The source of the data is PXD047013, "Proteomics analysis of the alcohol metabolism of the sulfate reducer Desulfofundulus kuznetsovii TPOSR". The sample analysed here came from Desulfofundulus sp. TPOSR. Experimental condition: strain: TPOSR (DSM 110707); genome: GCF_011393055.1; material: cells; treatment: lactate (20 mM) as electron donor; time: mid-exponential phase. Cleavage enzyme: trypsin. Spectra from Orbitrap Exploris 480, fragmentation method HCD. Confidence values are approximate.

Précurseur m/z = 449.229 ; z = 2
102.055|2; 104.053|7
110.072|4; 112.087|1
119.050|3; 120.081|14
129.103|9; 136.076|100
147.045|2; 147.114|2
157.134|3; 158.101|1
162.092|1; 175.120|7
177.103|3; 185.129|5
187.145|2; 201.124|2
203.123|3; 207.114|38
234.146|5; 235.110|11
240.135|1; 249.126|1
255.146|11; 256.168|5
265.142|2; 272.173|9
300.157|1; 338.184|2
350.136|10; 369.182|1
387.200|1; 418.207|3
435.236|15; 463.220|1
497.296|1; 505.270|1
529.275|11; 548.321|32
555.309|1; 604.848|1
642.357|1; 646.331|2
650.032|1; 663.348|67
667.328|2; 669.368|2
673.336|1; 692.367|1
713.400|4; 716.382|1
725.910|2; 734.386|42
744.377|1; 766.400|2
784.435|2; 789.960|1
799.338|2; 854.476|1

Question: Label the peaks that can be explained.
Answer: 175.120 y(1); 272.173 y(2); 435.236 y(3); 548.321 y(4); 663.348 y(5); 734.386 y(6); 235.110 b(2); 350.136 b(3); 463.220 b(4); 255.146 y(2)-NH3; 418.207 y(3)-NH3; 716.382 y(6)-H2O; 207.114 a(2); 300.157 int. ADL; 112.087 imm. R-NH3; 136.076 imm. Y

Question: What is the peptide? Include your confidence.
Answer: YADLYPR
Est. probability: 0.99

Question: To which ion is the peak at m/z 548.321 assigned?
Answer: The signal at m/z 548.321 corresponds to y(4), namely the last 4 residues (LYPR), charge 1+.

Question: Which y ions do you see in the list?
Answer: y1, y2, y3, y4, y5 and y6.